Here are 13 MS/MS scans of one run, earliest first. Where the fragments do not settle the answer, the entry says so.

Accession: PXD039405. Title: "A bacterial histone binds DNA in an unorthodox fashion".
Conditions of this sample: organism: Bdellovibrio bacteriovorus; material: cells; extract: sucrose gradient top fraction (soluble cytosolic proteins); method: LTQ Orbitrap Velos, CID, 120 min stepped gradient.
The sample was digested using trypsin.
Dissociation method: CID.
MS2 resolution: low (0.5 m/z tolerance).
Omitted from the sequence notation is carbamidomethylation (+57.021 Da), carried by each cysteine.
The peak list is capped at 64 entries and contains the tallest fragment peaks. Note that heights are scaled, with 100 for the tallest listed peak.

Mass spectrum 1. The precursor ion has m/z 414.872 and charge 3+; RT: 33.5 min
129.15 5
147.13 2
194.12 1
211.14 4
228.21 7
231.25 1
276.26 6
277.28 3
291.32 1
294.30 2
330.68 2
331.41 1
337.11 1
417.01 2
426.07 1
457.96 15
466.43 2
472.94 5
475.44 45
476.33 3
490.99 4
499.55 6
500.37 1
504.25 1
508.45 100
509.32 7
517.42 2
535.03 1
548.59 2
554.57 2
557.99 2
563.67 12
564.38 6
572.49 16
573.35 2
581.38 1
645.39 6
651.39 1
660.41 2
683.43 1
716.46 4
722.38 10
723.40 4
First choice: no peptide assigned

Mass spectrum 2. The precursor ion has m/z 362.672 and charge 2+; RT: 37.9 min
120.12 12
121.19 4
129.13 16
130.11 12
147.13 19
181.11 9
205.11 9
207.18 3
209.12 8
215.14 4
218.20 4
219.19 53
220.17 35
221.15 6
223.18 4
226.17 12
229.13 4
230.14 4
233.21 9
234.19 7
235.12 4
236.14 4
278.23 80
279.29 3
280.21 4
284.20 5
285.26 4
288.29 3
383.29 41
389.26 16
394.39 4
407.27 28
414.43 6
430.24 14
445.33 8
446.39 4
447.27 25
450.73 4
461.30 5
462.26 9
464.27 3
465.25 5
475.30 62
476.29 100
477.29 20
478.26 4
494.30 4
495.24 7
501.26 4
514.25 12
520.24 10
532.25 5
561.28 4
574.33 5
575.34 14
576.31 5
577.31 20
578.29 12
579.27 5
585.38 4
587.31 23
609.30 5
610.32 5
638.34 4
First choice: no peptide assigned

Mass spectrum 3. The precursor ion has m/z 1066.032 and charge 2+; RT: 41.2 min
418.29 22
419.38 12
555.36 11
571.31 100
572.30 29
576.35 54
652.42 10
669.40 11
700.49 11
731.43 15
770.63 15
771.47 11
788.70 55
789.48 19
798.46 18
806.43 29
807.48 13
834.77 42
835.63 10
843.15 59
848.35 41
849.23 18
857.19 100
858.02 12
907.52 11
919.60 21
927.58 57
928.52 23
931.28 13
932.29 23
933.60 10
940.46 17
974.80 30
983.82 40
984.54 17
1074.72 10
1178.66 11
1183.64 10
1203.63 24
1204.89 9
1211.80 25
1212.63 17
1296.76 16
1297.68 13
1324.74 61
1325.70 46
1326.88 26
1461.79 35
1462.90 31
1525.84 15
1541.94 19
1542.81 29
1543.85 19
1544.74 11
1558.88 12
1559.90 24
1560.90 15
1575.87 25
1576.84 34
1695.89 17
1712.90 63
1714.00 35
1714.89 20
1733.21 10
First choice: not identified

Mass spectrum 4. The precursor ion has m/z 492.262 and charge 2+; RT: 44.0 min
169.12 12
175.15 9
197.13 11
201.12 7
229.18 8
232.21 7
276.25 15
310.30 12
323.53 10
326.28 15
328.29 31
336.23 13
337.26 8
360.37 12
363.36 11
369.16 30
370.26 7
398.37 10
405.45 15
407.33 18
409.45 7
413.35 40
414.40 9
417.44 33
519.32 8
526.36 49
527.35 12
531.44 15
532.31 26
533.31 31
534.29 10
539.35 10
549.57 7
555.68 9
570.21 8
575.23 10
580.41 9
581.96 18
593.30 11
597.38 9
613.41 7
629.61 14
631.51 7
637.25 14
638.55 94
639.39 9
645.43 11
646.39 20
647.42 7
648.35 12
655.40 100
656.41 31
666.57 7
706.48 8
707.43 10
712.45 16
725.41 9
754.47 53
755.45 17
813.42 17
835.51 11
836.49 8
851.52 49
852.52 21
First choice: no confident match

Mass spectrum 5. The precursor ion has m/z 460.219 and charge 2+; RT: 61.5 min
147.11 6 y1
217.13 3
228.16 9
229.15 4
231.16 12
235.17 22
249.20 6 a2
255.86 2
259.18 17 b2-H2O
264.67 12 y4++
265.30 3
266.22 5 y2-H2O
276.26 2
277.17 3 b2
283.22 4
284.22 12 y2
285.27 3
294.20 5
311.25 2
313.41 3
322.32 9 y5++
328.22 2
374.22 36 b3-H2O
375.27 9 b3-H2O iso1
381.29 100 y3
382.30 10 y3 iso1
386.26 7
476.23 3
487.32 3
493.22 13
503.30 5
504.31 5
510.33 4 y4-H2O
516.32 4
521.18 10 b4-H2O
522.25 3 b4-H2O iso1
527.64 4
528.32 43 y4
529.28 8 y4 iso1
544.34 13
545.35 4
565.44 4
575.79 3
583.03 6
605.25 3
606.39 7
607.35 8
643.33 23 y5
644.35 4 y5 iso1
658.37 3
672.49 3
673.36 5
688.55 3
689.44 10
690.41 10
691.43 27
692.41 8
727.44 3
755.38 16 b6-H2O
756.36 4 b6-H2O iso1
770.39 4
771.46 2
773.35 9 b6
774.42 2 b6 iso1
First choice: EFDFPHK (strong, 85%)

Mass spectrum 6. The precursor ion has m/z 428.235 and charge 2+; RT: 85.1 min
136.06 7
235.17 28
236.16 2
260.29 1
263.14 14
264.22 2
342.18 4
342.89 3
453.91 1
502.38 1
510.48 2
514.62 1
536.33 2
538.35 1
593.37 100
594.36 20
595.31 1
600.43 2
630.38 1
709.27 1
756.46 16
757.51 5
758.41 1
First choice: not identified

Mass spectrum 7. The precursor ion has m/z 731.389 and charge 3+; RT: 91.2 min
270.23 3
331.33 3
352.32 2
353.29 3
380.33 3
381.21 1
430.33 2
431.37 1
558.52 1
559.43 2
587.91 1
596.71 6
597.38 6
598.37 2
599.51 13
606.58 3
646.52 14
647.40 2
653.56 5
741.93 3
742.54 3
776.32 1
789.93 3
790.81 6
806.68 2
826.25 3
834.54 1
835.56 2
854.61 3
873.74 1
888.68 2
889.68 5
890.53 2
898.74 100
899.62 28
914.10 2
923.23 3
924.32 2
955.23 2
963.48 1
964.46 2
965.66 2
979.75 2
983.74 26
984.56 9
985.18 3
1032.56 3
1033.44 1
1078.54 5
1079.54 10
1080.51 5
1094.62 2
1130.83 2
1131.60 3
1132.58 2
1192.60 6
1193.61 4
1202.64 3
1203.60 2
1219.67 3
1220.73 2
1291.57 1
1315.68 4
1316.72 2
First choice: unassigned

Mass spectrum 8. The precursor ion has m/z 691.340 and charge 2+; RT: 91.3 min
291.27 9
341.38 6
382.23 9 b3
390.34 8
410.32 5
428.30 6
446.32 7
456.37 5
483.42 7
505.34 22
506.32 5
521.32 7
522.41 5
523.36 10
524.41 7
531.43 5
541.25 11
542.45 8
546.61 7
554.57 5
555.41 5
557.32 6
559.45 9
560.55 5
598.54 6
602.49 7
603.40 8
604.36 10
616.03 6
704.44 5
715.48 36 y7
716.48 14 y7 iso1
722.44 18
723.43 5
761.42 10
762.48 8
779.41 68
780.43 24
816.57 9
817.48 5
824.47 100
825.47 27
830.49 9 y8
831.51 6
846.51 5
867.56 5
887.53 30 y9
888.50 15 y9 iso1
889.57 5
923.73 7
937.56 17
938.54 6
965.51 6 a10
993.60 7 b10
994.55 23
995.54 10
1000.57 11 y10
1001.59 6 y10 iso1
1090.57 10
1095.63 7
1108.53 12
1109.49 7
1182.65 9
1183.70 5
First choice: YAM(ox)IGDPTGALTR (weak, 55%)

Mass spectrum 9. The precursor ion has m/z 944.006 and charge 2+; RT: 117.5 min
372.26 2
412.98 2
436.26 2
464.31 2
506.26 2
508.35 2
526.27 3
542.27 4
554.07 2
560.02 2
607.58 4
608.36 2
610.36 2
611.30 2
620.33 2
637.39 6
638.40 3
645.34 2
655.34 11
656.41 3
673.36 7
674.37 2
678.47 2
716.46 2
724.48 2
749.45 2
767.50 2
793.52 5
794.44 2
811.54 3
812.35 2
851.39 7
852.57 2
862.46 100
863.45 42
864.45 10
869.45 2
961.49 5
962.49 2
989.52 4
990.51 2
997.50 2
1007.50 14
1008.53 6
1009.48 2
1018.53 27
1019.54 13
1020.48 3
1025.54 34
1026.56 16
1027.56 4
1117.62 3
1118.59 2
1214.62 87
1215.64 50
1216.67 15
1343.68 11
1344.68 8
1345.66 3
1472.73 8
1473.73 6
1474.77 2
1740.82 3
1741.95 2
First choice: unknown

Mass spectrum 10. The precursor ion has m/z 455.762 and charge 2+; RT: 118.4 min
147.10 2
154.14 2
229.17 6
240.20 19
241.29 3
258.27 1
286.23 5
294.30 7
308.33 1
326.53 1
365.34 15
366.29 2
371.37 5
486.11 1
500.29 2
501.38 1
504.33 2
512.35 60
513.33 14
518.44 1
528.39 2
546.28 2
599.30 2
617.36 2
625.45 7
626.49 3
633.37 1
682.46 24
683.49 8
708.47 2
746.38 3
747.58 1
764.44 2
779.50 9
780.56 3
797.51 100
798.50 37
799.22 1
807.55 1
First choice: unassigned

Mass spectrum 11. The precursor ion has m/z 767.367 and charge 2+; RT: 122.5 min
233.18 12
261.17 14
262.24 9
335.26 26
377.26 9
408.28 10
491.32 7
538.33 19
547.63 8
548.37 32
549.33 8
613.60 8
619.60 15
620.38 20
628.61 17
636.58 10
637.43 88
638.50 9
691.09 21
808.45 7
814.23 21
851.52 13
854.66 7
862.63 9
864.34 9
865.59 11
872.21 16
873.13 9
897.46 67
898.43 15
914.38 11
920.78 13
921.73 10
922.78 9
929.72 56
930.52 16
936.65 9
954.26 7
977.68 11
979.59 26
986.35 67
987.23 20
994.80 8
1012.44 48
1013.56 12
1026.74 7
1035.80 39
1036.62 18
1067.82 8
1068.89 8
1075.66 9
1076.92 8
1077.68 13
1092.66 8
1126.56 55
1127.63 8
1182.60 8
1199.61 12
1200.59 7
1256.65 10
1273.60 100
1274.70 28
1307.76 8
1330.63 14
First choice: none found

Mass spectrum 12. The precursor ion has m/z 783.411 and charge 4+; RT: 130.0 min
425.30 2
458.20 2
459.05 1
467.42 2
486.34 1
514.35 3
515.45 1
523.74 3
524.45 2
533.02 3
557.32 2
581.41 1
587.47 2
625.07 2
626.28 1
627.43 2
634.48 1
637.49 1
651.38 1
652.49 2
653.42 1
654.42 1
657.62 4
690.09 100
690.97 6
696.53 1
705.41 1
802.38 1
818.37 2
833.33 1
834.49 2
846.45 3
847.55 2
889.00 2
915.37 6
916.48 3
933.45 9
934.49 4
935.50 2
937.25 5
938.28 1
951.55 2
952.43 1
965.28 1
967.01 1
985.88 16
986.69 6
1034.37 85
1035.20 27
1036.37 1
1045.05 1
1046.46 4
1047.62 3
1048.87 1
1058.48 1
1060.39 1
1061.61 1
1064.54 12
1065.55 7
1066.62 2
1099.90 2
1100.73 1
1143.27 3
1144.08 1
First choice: no confident match

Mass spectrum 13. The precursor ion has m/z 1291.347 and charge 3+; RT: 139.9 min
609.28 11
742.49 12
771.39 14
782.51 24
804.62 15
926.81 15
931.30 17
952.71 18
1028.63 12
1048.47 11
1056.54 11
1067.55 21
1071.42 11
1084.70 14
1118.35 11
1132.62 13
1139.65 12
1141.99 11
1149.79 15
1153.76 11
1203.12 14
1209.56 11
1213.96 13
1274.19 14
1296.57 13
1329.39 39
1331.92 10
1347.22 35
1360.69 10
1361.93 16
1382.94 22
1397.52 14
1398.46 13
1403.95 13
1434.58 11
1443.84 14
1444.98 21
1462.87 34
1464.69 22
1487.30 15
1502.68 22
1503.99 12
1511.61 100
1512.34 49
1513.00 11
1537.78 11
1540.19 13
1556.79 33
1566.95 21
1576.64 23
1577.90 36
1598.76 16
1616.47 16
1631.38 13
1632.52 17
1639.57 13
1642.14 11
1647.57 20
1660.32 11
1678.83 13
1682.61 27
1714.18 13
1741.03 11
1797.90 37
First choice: no reliable match